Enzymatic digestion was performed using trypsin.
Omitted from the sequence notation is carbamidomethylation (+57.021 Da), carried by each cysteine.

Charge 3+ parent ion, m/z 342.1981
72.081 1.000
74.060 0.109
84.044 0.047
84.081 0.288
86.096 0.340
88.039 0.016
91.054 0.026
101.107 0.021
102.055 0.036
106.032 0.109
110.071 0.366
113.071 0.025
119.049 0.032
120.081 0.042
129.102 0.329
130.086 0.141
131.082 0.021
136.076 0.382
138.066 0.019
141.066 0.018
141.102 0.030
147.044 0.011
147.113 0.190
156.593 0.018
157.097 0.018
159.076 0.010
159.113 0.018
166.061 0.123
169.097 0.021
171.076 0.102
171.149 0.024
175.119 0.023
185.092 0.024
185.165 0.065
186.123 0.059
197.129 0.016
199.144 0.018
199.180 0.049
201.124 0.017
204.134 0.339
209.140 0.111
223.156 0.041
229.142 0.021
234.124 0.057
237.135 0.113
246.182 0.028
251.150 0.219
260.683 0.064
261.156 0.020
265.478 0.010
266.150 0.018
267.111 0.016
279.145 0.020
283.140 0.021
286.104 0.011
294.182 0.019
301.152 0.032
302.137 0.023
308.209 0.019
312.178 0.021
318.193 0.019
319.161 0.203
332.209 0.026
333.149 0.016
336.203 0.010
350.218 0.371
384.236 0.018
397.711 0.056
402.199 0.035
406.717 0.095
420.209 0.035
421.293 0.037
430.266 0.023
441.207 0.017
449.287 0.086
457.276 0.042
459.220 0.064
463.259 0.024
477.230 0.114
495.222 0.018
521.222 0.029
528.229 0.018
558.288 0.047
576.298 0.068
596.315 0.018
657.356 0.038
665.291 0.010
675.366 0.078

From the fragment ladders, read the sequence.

Precursor (3+) at m/z 342.1981: neutral mass 1023.572 Da.

y ladder, starting at 19.018 for water plus a proton, read from the C-terminus:
y1 147.113: +128.095 = K
y2 204.134: +57.021 = G
y3 319.161: +115.027 = perhaps D
y4 420.209: +101.048 = T
y5 477.230: +57.021 = G
y6 576.298: +99.068 = V
y7 675.366: +99.068 = V
Subtracting the last y ion from MH+: 349.21 = an unassigned stretch

b ions, from the N-terminus, starting at a proton (1.007):
b 350.218: +349.211 = an unassigned stretch
b 449.287: +99.069 = V

That gives [gap 349.211]VVGT[gap 115.027]GK; these steps do not settle the rest.

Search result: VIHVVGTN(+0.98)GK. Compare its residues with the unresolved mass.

349.211: VIH, 349.211 by calculation
115.027: N(+0.98), 115.027 by calculation
Peptide mass: 1023.571 Da (calculated).

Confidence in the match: confident
Peak labels: 147.113 (y1) | 74.060 (y1^2) | 204.134 (y2) | 319.161 (y3) | 420.209 (y4) | 477.230 (y5) | 576.298 (y6) | 675.366 (y7) | 406.717 (y8^2) | 463.259 (y9^2) | 350.218 (b3) | 449.287 (b4) | 129.102 (y1-18) | 130.086 (y1-17) | 186.123 (y2-18) | 301.152 (y3-18) | 302.137 (y3-17) | 402.199 (y4-18) | 459.220 (y5-18) | 558.288 (y6-18) | 657.356 (y7-18) | 397.711 (y8-18^2) | 332.209 (b3-18) | 185.165 (a2) | 421.293 (a4) | 131.082 (int(GT-28)) | 141.066 (int(GT-18)) | 157.097 (int(VG)) | 159.076 (int(GT)) | 171.149 (int(VV-28)) | 199.144 (int(VV)) | 209.140 (int(HV-28)) | 223.156 (int(IH-28)) | 237.135 (int(HV)) | 251.150 (int(IH)) | 336.203 (int(HVV)) | 72.081 (imm. V) | 84.081 (imm. K-17) | 86.096 (imm. L/I) | 101.107 (imm. K) | 110.071 (imm. H)